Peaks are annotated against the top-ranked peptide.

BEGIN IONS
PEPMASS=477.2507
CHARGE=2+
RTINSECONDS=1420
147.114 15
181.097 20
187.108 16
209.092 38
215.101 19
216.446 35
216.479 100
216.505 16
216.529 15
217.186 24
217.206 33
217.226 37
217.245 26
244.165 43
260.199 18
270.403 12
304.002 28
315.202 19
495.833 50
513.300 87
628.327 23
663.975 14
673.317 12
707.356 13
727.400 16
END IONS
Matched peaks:
147.114,y1
244.165,y2
315.202,y3
513.300,y5
628.327,y6
727.400,y7
209.092,b2-H2O
Rank 1: EPVDPTAPK 99%
Mods: none | Calculated monoisotopic mass: 952.4866 Da | Error: +0.3 ppm | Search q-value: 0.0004 | Protein: Vigilin (hdlbpa, A0A8M2BDG6) | Stretches of unproven order: E1-P2, P5-T6

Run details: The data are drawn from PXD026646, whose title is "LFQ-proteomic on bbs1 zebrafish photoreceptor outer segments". Sample origin: Danio rerio. Conditions of this sample: material: photoreceptor outer segments (retina); genotype: bbs1 knockout; time: adult, 5 months; extract: sucrose gradient enriched outer segments. Peptides were produced with trypsin as the protease. Instrument used: Q Exactive HF. Fragmentation used: HCD.